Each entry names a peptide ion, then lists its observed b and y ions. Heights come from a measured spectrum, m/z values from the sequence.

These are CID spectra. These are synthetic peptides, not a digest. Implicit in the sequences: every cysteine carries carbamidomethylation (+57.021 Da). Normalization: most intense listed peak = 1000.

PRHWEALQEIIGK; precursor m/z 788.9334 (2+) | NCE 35
<peaks>
254.1611/40 (b2)
317.2183/120 (y3)
389.1932/20 (b6++)
391.2201/20 (b3)
400.7475/20 (y7++)
430.3024/90 (y4)
445.7352/20 (b7++)
509.7645/130 (b8++)
559.3450/70 (y5)
574.2858/1000 (b9++)
577.2994/50 (b4)
630.8278/790 (b10++)
662.3564/30 (y11++)
687.4036/430 (y6)
706.3420/240 (b5)
715.8806/260 (b12++)
740.4070/40 (y12++)
777.3791/100 (b6)
800.4876/30 (y7)
871.5247/150 (y8)
890.4631/210 (b7)
1000.5673/40 (y9)
1018.5217/130 (b8)
1147.5643/230 (b9)
1186.6466/40 (y10)
1260.6484/310 (b10)
1323.7056/110 (y11)
1373.7324/250 (b11)
1430.7539/40 (b12)
</peaks>

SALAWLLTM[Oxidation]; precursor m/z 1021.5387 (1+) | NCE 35
<peaks>
380.1850/40 (y3)
493.2690/260 (y4)
529.2769/120 (b5)
642.3610/840 (b6)
679.3484/320 (y5)
750.3855/90 (y6)
755.4450/1000 (b7)
856.4927/700 (b8)
863.4695/100 (y7)
934.5067/20 (y8)
</peaks>

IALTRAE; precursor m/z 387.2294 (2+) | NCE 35
<peaks>
148.0604/20 (y1)
185.1284/400 (b2)
219.0975/20 (y2)
295.1689/90 (y5++)
298.2125/70 (b3)
330.6874/20 (y6++)
375.1987/50 (y3)
399.2602/10 (b4)
476.2463/220 (y4)
555.3613/20 (b5)
589.3304/1000 (y5)
626.3984/40 (b6)
660.3675/150 (y6)
</peaks>

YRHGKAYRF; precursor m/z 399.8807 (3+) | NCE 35
<peaks>
166.0863/25 (y1)
229.1190/38 (b3++)
257.6297/38 (b4++)
278.6476/38 (y4++)
320.1717/112 (b2)
322.1874/1000 (y2)
342.6950/50 (y5++)
357.1957/150 (b6++)
371.2057/188 (y6++)
438.7274/25 (b7++)
439.7352/100 (y7++)
457.2306/88 (b3)
485.2507/213 (y3)
514.2521/100 (b4)
516.7780/75 (b8++)
517.7858/50 (y8++)
556.2878/488 (y4)
642.3470/25 (b5)
684.3828/12 (y5)
741.4042/12 (y6)
</peaks>

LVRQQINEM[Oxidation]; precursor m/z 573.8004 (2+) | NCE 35
<peaks>
166.0532/97 (y1)
213.1598/97 (b2)
295.0958/161 (y2)
313.1927/32 (b5++)
369.2609/194 (b3)
409.1388/581 (y3)
426.7561/65 (b7++)
467.7242/97 (y7++)
491.2774/290 (b8++)
497.3195/161 (b4)
517.2584/97 (y8++)
522.2228/290 (y4)
625.3780/355 (b5)
650.2814/65 (y5)
738.4621/1000 (b6)
778.3400/161 (y6)
852.5050/516 (b7)
934.4411/258 (y7)
981.5476/581 (b8)
</peaks>

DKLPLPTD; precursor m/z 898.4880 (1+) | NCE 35
<peaks>
332.1452/690 (y3)
357.2133/50 (b3)
445.2293/30 (y4)
454.2660/90 (b4)
542.2820/1000 (y5)
567.3501/740 (b5)
655.3661/270 (y6)
664.4028/30 (b6)
765.4505/140 (b7)
783.4611/190 (y7)
</peaks>

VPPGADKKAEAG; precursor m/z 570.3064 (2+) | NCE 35
<peaks>
197.1284/70 (b2)
351.2027/10 (b4)
423.7194/20 (y9++)
472.2458/440 (y10++)
475.2511/110 (y5)
497.2718/50 (b10++)
520.7722/1000 (y11++)
532.7904/60 (b11++)
537.2667/90 (b6)
603.3461/40 (y6)
718.3730/20 (y7)
846.4316/30 (y9)
864.4938/20 (b9)
943.4843/500 (y10)
</peaks>

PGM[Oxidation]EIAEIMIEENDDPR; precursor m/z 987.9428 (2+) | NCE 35
<peaks>
302.1169/30 (b3)
387.1987/60 (y3)
431.1595/90 (b4)
502.2256/30 (y4)
544.2436/140 (b5)
559.7428/50 (y9++)
615.2807/110 (b6)
616.2686/150 (y5)
716.3246/40 (y12++)
744.3232/190 (b7)
745.3111/220 (y6)
772.8667/90 (y13++)
837.3880/80 (y14++)
857.4073/310 (b8)
874.3537/430 (y7)
910.9057/60 (y15++)
939.4164/390 (y16++)
1101.5319/270 (b10)
1118.4783/510 (y9)
1230.5745/160 (b11)
1231.5624/260 (y10)
1359.6171/110 (b12)
1360.6050/260 (y11)
1431.6421/260 (y12)
1473.6600/70 (b13)
1544.7261/40 (y13)
1588.6869/150 (b14)
1673.7687/10 (y14)
1703.7139/1000 (b15)
</peaks>